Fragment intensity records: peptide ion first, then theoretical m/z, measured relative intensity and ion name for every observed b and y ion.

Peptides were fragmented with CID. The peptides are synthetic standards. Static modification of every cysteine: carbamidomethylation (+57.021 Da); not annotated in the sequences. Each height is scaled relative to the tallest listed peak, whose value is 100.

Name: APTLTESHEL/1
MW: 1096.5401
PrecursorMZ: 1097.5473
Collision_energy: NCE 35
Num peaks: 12
398.203 4 y3
484.277 3 b5
485.235 7 y4
613.319 4 b6
614.278 3 y5
700.351 3 b7
715.326 9 y6
828.410 15 y7
837.410 34 b8
929.457 17 y8
966.453 100 b9
1026.510 3 y9

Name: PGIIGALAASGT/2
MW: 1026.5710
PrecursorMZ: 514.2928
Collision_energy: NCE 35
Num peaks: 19
155.081 4 b2
177.087 6 y2
264.119 15 y3
268.166 16 b3
335.156 38 y4
381.250 57 b4
406.193 64 y5
438.271 5 b5
509.308 1 b6
519.277 9 y6
590.314 5 y7
622.392 100 b7
647.336 67 y8
693.429 81 b8
760.420 28 y9
764.466 77 b9
851.499 22 b10
873.504 1 y10
908.520 35 b11

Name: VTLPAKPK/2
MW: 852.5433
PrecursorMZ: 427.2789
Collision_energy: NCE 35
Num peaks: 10
201.123 11 b2
244.166 2 y2
270.679 6 y5(2+)
314.207 2 b3
327.221 35 y6(2+)
377.745 7 y7(2+)
443.298 2 y4
540.350 100 y5
653.434 31 y6
754.482 4 y7

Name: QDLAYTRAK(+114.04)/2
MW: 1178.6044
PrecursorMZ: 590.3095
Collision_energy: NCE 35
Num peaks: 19
244.093 13 b2
261.156 28 y1
332.193 31 y2
357.177 31 b3
376.706 3 y5(2+)
412.225 16 y6(2+)
424.717 2 b7(2+)
428.214 25 b4
460.235 4 b8(2+)
468.767 12 y7(2+)
488.294 39 y3
526.280 4 y8(2+)
692.325 4 b6
752.405 100 y5
823.442 51 y6
848.426 19 b7
919.463 20 b8
936.526 23 y7
1051.553 2 y8